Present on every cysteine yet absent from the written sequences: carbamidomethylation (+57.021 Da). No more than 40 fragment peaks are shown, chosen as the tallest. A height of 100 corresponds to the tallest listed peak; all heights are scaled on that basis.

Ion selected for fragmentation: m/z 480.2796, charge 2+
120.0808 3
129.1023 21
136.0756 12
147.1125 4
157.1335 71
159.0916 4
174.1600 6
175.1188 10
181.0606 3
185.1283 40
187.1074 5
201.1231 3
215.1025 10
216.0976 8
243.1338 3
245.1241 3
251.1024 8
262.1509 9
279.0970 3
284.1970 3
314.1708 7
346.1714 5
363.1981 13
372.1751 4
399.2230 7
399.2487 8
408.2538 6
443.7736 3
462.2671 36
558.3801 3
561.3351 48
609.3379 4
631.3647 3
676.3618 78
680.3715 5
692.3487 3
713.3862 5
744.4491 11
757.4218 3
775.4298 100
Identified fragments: 157.1335 = a2, 175.1188 = y1, 185.1283 = b2, 187.1074 = internal VD-28, 201.1231 = internal VT, 215.1025 = internal VD, 245.1241 = y2-17, 262.1509 = y2, 284.1970 = b3, 314.1708 = internal VDV, 346.1714 = y3-17, 363.1981 = y3, 399.2230 = b4, 462.2671 = y4, 561.3351 = y5, 676.3618 = y6, 757.4218 = y7-18, 775.4298 = y7
Leading candidate: AIVDVVTSR (99%)
Molecular formula: C41H74N12O14; Explained intensity: 78%; Residues whose order the peaks leave open: A1-I2

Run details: Digestion of the proteins employed trypsin. The mass spectrometer used for acquisition was Q Exactive HF.